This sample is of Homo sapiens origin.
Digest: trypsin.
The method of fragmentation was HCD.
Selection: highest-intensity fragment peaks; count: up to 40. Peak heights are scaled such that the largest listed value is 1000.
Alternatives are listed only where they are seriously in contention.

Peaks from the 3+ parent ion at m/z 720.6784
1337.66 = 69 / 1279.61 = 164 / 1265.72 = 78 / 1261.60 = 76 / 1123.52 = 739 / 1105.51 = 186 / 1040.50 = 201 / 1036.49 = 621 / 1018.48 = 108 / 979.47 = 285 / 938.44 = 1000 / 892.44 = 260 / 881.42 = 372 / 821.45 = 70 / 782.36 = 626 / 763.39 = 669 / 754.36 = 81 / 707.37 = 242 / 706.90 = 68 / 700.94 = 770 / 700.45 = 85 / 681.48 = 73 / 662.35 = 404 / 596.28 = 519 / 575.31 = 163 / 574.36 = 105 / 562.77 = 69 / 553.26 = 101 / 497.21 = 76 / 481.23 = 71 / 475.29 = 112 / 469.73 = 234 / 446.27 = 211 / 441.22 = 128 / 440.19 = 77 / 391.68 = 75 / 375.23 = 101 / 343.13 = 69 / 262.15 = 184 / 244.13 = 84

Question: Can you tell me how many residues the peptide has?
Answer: The peptide has 21 residues.

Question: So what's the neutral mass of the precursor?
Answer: 2159.013 Da, the result of (m/z minus 1.00728) times 3.

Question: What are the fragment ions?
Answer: y2 +SR (262.15) | y3 +L (375.23) | y4 +A (446.27) | y5 +E (575.31) | y6 +S (662.35) | y7 +T (763.39) | y8 +E (892.44) | y9 +S (979.47) | y10 +G (1036.49) | y11 +S (1123.52) | y13 +GV (1279.61) | b4 (440.19) | b5 +G (497.21) | b6 +V (596.28) | b7 +W (782.36) | b7^2 (391.68) | b8 +V (881.42) | b8^2 (441.22) | b9 +G (938.44) | b9^2 (469.73) | b11^2 +VS (562.77) | y9-H2O^2 (481.23) | y10-H2O (1018.48) | y11-H2O (1105.51) | y11-H2O^2 (553.26) | y13-H2O (1261.60) | a7 (754.36) | internal GVS (244.13)

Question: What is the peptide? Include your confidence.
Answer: (carb)-GTHTGVWVGVSGSETSEALSR
Assignment confidence: 99%

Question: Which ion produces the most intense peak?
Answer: m/z 938.44 is due to b9, that is, the first 9 residues (GTHTGVWVG), charge 1+.